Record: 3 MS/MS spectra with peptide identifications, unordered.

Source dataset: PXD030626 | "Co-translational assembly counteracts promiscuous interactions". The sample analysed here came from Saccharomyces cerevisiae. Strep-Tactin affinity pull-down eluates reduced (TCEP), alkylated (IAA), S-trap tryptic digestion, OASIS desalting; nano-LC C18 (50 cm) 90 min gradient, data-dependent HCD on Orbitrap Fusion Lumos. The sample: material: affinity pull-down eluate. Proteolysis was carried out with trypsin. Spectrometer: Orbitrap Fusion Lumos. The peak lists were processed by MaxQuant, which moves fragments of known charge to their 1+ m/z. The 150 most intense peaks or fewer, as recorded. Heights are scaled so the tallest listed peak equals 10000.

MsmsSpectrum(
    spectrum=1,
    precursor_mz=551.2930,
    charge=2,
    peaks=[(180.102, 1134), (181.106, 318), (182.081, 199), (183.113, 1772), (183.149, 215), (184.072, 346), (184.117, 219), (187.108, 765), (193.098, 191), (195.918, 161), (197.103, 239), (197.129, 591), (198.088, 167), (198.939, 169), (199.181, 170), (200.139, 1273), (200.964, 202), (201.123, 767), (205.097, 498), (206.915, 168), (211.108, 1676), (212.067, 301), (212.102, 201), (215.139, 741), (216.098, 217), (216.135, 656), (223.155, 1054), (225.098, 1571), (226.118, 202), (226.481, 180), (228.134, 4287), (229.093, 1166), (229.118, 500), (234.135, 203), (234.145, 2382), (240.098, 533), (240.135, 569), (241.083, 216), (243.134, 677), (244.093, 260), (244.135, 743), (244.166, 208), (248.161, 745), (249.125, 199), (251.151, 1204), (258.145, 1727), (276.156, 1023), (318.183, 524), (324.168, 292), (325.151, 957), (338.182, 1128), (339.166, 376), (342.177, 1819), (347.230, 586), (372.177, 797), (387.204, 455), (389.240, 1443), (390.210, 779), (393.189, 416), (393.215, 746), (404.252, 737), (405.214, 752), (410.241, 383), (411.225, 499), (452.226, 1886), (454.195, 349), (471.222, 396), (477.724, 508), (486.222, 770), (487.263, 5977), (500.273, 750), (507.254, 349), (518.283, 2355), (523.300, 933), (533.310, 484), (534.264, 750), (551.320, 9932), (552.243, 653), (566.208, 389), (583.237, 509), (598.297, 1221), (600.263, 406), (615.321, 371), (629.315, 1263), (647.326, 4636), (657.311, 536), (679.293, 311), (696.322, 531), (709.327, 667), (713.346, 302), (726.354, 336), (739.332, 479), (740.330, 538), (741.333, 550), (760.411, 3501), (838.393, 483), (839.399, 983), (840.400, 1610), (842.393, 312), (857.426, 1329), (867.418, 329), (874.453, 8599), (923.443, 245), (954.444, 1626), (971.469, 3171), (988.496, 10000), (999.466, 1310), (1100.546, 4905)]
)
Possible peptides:
* INNLEELEK (prob. 99%)
Backbone bonds with an ion: 7 of 8
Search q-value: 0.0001
Protein match: Transcription initiation factor TFIID subunit 1 (TAF1, P46677)
Identified fragments: 200.139 [a(2)], 211.108 [b(2)-NH3], 215.139 [int. LE-CO], 228.134 [b(2)], 229.093 [int. NN], 243.134 [int. LE], 258.145 [y(2)-H2O], 276.156 [y(2)], 324.168 [y(5) 2+], 325.151 [b(3)-NH3], 342.177 [b(3)], 372.177 [int. LEE], 389.240 [y(3)], 471.222 [int. NNLE], 486.222 [int. NLEE], 500.273 [y(4)-H2O], 518.283 [y(4)], 629.315 [y(5)-H2O], 647.326 [y(5)], 696.322 [b(6)-NH3], 713.346 [b(6)], 760.411 [y(6)], 857.426 [y(7)-NH3], 874.453 [y(7)], 971.469 [y(8)-NH3], 988.496 [y(8)]

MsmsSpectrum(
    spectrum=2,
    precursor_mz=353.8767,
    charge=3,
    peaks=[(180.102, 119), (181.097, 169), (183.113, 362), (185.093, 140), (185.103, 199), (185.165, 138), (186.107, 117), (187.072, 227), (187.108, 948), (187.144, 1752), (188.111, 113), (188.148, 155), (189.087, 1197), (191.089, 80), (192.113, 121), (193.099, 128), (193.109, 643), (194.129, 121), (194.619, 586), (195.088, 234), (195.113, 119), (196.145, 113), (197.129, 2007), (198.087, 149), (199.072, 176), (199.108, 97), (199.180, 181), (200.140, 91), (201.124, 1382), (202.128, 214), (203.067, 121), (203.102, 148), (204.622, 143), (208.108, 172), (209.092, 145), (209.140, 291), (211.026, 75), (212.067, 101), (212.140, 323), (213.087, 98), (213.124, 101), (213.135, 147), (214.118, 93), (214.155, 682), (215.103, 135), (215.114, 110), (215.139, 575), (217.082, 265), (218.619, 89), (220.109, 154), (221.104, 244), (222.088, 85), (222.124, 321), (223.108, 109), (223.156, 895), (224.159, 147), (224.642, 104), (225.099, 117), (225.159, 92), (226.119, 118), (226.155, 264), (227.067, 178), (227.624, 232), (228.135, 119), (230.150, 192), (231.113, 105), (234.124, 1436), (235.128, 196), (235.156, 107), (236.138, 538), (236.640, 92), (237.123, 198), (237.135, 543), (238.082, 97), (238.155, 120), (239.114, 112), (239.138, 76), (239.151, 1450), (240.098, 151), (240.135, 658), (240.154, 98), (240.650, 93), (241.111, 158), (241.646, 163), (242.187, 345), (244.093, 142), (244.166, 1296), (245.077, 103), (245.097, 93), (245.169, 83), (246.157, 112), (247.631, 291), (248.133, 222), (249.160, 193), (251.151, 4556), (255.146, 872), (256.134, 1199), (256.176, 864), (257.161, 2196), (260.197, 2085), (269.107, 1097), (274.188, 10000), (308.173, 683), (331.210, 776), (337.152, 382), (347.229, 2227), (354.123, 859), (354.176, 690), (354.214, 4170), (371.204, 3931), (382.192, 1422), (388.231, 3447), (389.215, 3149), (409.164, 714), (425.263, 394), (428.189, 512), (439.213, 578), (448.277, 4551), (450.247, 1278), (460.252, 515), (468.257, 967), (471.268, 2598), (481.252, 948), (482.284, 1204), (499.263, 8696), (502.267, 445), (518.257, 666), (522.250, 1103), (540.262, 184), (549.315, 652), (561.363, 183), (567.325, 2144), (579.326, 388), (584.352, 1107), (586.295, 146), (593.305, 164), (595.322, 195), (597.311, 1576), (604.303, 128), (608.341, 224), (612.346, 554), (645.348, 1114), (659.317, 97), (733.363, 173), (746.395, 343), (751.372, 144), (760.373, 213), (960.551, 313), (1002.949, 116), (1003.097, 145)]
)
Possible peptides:
* VRDQITSLK (prob. 99%)
Backbone bonds with an ion: 7 of 8
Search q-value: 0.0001
Protein match: Import motor subunit, mitochondrial (SSC1, P0CS90)
Identified fragments: 224.642 [y(4) 2+], 239.151 [b(2)-NH3], 240.154 [b(2)-NH3 13C], 242.187 [y(2)-H2O], 256.176 [b(2)], 260.197 [y(2)], 347.229 [y(3)], 371.204 [b(3)], 448.277 [y(4)], 471.268 [a(4)], 481.252 [b(4)-H2O], 499.263 [b(4)], 561.363 [y(5)], 584.352 [a(5)], 595.322 [b(5)-NH3], 612.346 [b(5)], 960.551 [y(8)]

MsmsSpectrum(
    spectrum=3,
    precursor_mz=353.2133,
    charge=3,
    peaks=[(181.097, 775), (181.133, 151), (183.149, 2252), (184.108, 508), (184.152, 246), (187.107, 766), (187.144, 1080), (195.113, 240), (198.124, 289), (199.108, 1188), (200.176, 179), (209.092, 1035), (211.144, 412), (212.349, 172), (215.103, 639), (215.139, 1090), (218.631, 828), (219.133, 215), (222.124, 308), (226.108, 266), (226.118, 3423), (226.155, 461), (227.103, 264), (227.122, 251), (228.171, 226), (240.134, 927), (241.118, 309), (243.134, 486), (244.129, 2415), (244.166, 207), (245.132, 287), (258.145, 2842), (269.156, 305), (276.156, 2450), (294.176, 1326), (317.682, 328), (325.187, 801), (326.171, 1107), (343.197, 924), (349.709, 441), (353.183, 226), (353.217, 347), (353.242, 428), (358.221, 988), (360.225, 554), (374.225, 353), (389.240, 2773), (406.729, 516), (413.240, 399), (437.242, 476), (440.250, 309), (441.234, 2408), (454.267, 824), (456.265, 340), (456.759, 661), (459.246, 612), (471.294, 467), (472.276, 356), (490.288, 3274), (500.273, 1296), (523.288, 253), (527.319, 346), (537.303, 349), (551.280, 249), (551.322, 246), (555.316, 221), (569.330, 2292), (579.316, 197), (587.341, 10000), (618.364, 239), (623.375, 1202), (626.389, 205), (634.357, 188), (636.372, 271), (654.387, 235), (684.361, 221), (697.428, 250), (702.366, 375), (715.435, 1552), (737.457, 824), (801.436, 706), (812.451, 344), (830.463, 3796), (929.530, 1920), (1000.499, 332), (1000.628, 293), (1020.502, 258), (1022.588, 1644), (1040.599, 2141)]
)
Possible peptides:
* KVDKPTLEK (prob. 99%)
Backbone bonds with an ion: 8 of 8
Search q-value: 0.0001
Protein match: eIF-2-alpha kinase activator GCN1 (GCN1, P33892)
Identified fragments: 181.097 [int. PT-H2O], 187.107 [int. VD-CO], 187.144 [int. TL-CO], 199.108 [int. PT], 200.176 [a(2)], 211.144 [b(2)-NH3], 215.103 [int. VD], 215.139 [int. TL], 226.155 [int. KP], 228.171 [b(2)], 243.134 [int. LE], 244.129 [int. DK], 245.132 [int. DK 13C], 258.145 [y(2)-H2O], 276.156 [y(2)], 294.176 [y(5) 2+], 325.187 [b(3)-H2O], 326.171 [b(3)-NH3], 343.197 [b(3)], 349.709 [y(6)-NH3 2+], 358.221 [y(6) 2+], 389.240 [y(3)], 406.729 [y(7)-H2O 2+], 440.250 [int. VDKP], 441.234 [int. PTLE], 454.267 [b(4)-NH3], 456.265 [b(8) 2+], 456.759 [y(8)-NH3 2+], 471.294 [b(4)], 472.276 [y(4)-H2O], 490.288 [y(4)], 551.322 [b(5)-NH3], 569.330 [y(5)-H2O], 587.341 [y(5)], 697.428 [y(6)-H2O], 715.435 [y(6)], 812.451 [y(7)-H2O], 830.463 [y(7)], 929.530 [y(8)]